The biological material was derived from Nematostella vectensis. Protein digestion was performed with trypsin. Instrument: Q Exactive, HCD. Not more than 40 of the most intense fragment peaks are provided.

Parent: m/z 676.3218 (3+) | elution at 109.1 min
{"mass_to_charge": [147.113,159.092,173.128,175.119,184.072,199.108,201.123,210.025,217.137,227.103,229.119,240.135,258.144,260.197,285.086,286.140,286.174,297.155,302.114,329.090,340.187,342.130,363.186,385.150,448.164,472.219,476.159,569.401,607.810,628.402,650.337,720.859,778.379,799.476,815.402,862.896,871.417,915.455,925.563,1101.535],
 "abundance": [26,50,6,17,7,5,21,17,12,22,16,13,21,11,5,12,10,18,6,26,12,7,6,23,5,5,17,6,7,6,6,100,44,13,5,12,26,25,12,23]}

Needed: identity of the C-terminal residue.
Lysine (K)

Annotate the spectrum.
y1 (147.113), imm W (159.092), int(SL-CO) (173.128), int(PE-CO) (199.108), int(SL) (201.123), int(PE) (227.103), a3 (258.144), b3 (286.140), int(WD) (302.114), int(PEI) (340.187), int(DPE) (342.130), y3 (363.186), b4 (472.219), y10++ (607.810), y6 (650.337), y12++ (720.859), y14-NH3++ (862.896), y14++ (871.417), y8 (915.455), y9 (1101.535)

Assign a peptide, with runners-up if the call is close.
N[+0.9840]GIWDPEIWHQSSLSEK
Posterior probability: 95%

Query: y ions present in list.
y1, y3, y6, y8, y9, y10, y12 and y14.

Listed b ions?
b3 and b4.